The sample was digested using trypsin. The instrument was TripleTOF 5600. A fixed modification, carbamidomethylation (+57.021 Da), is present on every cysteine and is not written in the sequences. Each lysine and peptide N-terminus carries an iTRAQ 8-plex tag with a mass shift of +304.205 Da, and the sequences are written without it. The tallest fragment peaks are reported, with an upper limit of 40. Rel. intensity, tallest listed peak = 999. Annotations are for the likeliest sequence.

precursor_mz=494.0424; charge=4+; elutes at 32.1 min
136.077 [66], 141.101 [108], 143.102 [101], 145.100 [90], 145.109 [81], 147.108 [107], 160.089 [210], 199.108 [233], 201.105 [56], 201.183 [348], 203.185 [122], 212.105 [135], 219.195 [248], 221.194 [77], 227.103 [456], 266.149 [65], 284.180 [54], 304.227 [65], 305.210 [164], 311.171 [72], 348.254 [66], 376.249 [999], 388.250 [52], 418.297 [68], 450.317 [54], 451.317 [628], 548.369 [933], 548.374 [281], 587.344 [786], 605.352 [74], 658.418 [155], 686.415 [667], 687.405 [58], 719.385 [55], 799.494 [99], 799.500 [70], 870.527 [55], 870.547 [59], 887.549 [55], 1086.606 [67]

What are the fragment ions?
mz,ion
199.108,EP-CO internal
212.105,PN internal
227.103,EP internal
305.210,tag ion
311.171,PNV internal
348.254,a1
376.249,b1
451.317,y1
548.369,y2
587.344,b3
658.418,a4
686.415,b4
799.500,b5
870.527,b6
887.549,y5
1086.606,b8

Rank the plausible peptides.
APNVLASEPEIPK
Assignment confidence: 99%

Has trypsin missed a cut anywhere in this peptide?
Zero.

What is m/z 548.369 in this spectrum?
The peak at m/z 548.369 comes from y2, that is, the last 2 residues (PK), charge 1+.

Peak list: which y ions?
y1, y2 and y5.